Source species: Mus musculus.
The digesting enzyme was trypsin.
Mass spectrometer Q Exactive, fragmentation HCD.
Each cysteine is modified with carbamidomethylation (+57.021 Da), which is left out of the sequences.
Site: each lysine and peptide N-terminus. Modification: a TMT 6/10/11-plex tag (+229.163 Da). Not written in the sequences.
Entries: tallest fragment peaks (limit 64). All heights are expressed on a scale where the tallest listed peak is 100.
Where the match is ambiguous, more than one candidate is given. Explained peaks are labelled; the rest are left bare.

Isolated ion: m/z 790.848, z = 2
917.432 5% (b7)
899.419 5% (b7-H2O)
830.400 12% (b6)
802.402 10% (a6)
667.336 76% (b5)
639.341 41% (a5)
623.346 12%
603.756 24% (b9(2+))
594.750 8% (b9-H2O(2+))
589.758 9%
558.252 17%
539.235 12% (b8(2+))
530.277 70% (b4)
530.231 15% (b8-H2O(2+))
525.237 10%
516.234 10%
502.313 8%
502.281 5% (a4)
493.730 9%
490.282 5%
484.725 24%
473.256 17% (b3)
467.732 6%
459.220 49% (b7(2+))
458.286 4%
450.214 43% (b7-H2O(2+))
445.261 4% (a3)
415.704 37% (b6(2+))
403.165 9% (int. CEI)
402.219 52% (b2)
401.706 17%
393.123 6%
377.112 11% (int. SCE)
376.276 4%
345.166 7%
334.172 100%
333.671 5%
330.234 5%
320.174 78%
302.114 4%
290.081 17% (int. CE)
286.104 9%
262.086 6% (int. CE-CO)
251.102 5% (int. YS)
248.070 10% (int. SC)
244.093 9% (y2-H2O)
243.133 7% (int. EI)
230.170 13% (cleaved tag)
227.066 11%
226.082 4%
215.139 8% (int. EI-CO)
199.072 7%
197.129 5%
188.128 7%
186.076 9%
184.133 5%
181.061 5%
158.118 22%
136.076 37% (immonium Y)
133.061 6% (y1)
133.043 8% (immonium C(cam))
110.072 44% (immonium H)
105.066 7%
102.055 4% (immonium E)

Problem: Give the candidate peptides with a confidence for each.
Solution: GDAGHYSCEIEN
Match confidence: secure, 99%

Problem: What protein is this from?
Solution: Titin (Ttn, A2ASS6), residues 6939 to 6950.

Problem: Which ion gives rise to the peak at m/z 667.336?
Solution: m/z 667.336 represents b5, namely the first 5 residues (GDAGH), charge 1+.

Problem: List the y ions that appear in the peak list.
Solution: y1.